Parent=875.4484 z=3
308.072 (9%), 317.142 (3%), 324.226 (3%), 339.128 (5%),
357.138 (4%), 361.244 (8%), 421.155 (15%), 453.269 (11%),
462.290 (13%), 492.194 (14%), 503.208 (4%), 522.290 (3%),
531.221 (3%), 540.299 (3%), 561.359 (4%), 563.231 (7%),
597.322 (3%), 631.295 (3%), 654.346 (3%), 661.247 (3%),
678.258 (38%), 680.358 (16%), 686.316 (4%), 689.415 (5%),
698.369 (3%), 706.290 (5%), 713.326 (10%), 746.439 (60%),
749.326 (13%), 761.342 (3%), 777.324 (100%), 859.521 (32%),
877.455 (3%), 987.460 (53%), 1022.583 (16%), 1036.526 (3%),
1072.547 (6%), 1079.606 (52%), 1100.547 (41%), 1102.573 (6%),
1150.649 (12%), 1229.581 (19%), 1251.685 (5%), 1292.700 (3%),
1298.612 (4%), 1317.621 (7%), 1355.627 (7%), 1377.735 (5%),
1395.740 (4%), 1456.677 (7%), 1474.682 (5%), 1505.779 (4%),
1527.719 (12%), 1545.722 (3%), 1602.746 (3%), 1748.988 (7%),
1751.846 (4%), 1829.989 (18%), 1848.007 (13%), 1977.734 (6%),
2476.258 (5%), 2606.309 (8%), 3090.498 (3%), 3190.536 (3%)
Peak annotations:
ion	m/z
y3	361.24
y4	462.29
y5	561.36
y6	689.42
y7	746.44
y8	859.52
y9	1022.58
y10	1079.61
y10++	540.30
y11	1150.65
y12	1251.69
y14	1395.74
y14++	698.37
y18	1848.01
b2	308.07
b3	421.16
b4	492.19
b5	563.23
b6	678.26
b7	777.32
b9	987.46
b10	1100.55
b11	1229.58
b14	1474.68
b15	1545.72
b16	1602.75
y14-H2O	1377.74
y18-H2O	1829.99
b7-CH4SO	713.33
b12-H2O	1298.61
b13-H2O	1355.63
b14-H2O	1456.68
b15-H2O	1527.72
a7	749.33
a10	1072.55
internal SGTA	317.14
internal PLI	324.23
internal PLIE	453.27
internal PLIESG	597.32
Best hit: M[Oxidation]C[Carbamidomethyl]LAADVPLIESGTAGYLGQVTTIK (prob. 99%)
Mods: oxidation on M1 and carbamidomethylation on C2; Chemical formula: C114H190N28O38S2; Monoisotopic mass: 2623.3237 Da; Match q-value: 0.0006; Protein: SUMO-activating enzyme subunit 2 (Uba2, Q9Z1F9); Residues: 128-152; Taxon: Mus musculus; Observed mass: 2623.323 Da; Stretches of unproven order: M1-C2, P8-L9, S12-G13, T23-K25

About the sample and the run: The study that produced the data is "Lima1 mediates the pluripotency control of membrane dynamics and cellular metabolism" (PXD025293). The sample under study is from Mus musculus. Experimental condition: treatment: proximity-dependent biotinylation of Lima1 interactors; extract: anti-biotin antibody enrichment of biotinylated peptides. The proteins had been digested by trypsin. Mass spectrometer used: timsTOF Pro. These are deconvoluted peaks, so an ion of higher charge, the precursor included, can appear at its 1+ m/z.